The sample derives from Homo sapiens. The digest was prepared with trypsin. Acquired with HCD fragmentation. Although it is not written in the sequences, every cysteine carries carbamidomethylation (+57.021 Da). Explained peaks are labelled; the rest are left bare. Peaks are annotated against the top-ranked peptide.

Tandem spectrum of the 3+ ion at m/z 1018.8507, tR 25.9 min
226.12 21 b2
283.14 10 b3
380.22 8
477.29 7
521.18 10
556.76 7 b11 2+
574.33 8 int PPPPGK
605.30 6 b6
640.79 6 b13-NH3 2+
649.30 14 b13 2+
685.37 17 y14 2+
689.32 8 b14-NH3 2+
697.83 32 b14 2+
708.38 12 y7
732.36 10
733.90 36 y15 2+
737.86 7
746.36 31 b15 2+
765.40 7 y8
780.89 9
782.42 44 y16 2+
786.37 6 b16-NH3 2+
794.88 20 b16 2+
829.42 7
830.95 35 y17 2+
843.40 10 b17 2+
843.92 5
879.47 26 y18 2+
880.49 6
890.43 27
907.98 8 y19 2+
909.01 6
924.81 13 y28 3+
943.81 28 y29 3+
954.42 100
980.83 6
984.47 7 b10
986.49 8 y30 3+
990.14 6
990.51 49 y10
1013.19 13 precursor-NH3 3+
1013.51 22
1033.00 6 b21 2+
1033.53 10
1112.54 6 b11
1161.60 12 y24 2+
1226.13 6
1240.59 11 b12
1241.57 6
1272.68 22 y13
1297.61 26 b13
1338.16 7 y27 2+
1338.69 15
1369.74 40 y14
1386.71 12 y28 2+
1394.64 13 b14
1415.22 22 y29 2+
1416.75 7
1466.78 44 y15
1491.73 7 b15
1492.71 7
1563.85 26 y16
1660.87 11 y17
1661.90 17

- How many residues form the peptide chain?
  Peptide length = 31 residues.

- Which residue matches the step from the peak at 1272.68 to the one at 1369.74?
  The spacing of 97.06 matches proline (P), whose residue mass is 97.05.

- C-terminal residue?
  The residue is arginine (R).

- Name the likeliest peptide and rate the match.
  1. PQGPPQQGGHQQGPPPPPPGKPQGPPPQGGR (high)